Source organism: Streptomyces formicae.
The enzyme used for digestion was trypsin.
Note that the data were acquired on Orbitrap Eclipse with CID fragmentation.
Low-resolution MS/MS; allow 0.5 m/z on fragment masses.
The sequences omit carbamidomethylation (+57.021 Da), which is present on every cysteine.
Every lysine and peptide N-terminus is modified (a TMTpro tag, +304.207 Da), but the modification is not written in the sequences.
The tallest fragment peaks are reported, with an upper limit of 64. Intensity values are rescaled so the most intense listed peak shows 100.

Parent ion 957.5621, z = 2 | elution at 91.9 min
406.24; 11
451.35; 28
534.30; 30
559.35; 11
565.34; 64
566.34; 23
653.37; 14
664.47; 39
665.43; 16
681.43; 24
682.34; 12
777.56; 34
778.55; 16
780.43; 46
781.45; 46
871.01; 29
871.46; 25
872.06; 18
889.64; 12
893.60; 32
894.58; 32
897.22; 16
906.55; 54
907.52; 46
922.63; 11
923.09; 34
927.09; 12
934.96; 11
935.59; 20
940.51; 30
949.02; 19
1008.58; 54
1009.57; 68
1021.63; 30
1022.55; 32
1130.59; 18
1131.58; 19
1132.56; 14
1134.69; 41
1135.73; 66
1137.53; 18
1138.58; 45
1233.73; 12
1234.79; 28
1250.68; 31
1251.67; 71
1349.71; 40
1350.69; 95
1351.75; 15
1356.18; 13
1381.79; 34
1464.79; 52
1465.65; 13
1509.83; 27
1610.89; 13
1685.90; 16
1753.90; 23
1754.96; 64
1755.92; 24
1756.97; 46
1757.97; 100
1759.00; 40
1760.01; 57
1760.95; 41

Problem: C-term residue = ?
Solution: Lysine [K].

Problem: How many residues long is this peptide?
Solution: The peptide has 11 residues.

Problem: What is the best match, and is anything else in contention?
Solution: TQFVLDELVNK
Confidence: 0.99
Close rivals: n/a

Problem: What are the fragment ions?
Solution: 451.35 y1, 565.34 y2, 664.47 y3, 777.56 y4, 906.55 y5, 1021.63 y6, 1134.69 y7, 1233.73 y8, 406.24 b1, 534.30 b2, 681.43 b3, 780.43 b4, 893.60 b5, 1008.58 b6, 1137.53 b7, 1250.68 b8, 1349.71 b9, 653.37 a3, 566.34 y2 13C, 665.43 y3 13C, 682.34 b3 13C, 778.55 y4 13C